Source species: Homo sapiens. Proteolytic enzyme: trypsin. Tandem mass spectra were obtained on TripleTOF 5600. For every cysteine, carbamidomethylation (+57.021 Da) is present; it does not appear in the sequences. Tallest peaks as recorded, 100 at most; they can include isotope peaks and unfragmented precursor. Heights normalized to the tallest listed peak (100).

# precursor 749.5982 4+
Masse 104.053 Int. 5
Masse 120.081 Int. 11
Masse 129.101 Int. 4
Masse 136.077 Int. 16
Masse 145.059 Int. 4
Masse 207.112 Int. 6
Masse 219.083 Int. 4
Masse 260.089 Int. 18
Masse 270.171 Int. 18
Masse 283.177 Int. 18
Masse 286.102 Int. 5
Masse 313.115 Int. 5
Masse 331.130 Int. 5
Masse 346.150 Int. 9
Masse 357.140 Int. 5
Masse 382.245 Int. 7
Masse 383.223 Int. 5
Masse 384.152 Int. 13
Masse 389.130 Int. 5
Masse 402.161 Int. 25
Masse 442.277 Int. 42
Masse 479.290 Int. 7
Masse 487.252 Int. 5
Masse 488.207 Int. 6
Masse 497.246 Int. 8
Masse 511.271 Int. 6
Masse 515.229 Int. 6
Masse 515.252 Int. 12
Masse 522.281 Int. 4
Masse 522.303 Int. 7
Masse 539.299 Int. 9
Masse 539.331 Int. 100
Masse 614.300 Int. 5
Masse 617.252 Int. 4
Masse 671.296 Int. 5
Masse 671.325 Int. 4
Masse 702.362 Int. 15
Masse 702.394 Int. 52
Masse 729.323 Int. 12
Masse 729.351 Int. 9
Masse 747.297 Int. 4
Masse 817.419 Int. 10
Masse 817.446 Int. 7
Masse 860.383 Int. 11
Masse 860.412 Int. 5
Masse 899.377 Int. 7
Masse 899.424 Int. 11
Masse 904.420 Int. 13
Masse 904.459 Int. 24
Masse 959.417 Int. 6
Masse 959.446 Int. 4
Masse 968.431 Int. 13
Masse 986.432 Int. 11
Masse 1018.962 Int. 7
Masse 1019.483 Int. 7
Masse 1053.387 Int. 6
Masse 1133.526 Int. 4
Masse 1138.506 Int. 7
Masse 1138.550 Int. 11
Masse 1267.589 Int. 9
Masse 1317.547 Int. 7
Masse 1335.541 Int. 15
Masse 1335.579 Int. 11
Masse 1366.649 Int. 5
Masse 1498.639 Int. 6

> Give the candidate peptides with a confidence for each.
SGDAAIVDMVPGKPMCVESFSDYPPLGR (0.99)

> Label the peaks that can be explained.
442.277 -> y4 | 539.331 -> y5 | 270.171 -> y5^2+ | 702.394 -> y6 | 817.419 -> y7 | 904.459 -> y8 | 1138.550 -> y10 | 1267.589 -> y11 | 1366.649 -> y12 | 1018.962 -> y18^2+ | 145.059 -> b2 | 260.089 -> b3 | 331.130 -> b4 | 402.161 -> b5 | 515.252 -> b6 | 729.351 -> b8 | 860.383 -> b9 | 959.446 -> b10 | 522.303 -> y5-NH3 | 313.115 -> b4-H2O | 384.152 -> b5-H2O | 1138.506 -> b22-H2O^2+ | 487.252 -> a6 | 283.177 -> int PGK | 382.245 -> int VPGK | 389.130 -> int PMC | 511.271 -> int PGKPM | 671.296 -> int PGKPMC | 104.053 -> imm. M | 120.081 -> imm. F | 136.077 -> imm. Y

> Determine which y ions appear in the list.
y4, y5, y6, y7, y8, y10, y11, y12 and y18.